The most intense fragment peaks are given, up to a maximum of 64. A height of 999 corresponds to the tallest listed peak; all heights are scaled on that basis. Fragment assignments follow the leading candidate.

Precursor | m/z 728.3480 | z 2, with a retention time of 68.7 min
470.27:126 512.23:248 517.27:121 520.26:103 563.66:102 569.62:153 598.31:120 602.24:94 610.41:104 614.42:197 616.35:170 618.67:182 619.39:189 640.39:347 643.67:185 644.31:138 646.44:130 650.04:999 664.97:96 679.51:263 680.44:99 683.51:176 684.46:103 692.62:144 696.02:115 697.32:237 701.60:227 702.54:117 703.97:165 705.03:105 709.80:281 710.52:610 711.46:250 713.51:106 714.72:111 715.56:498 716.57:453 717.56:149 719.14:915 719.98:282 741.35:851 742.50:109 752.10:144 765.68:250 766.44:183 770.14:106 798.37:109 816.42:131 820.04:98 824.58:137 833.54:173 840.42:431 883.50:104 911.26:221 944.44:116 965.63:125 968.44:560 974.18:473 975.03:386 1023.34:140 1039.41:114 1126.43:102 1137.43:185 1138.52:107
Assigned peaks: 512.23 = y3, 640.39 = y4, 741.35 = y5, 840.42 = y6, 968.44 = y8, 1039.41 = y9, 520.26 = y9++, 1126.43 = y10, 614.42 = y11++, 616.35 = b7, 816.42 = b9, 944.44 = b10, 470.27 = b5-H2O, 598.31 = b7-H2O, 697.32 = b8-H2O, 798.37 = b9-H2O, 719.14 = p-H2O++, 742.50 = y5 isotope
Peptide: DLTSAGAVTQC[Propionamide]YR
Estimated confidence: more likely than not
Observed mass: 1454.681 Da

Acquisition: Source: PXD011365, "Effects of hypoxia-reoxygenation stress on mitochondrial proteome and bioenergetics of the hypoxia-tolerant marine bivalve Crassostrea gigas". Sample: Magallana gigas. Sample conditions: material: gill mitochondria; extract: phosphoprotein-enriched mitochondrial proteins. Peptides were produced with trypsin as the protease. Fragmentation mode: CID. Fragment masses are of low resolution, good to about 0.5 m/z.